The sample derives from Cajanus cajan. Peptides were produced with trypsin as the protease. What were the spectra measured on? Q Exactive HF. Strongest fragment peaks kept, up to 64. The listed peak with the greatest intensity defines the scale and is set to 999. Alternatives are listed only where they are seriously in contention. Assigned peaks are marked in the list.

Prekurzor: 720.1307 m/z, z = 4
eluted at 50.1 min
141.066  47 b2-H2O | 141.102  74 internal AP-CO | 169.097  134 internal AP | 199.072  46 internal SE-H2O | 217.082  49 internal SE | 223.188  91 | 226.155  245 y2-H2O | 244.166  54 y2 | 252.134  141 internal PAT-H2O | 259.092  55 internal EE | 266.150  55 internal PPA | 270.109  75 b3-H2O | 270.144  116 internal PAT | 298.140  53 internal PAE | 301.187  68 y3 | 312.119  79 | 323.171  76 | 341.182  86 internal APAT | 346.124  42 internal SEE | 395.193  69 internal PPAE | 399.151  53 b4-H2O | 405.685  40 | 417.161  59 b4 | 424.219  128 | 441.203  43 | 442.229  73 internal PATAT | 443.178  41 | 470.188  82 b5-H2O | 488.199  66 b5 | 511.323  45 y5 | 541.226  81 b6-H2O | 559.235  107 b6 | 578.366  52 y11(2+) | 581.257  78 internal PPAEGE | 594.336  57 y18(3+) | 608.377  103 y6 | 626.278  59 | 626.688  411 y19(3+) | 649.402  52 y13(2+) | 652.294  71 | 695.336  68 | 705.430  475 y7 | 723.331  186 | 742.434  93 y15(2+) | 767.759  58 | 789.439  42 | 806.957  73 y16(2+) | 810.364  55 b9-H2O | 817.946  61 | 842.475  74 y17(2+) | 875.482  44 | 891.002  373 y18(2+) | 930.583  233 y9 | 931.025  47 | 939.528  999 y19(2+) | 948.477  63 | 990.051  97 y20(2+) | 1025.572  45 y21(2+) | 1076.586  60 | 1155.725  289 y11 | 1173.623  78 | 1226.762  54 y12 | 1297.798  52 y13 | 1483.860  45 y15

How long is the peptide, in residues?
The peptide is 30 residues long.

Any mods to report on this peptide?
No.

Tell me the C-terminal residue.
K = lysine.

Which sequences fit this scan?
- ASEEAAPATATPPAEGEAAPKPKPPPIGPK (99%)

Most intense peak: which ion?
m/z 939.528 represents y19(2+), namely the last 19 residues (PPAEGEAAPKPKPPPIGPK), charge 2+.

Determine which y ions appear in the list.
y2, y3, y5, y6, y7, y9, y11, y12, y13, y15, y16, y17, y18, y19, y20 and y21.

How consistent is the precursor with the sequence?
Error in ppm: +0.6 (calculated m/z 720.1303).

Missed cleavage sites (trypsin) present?
No site was missed.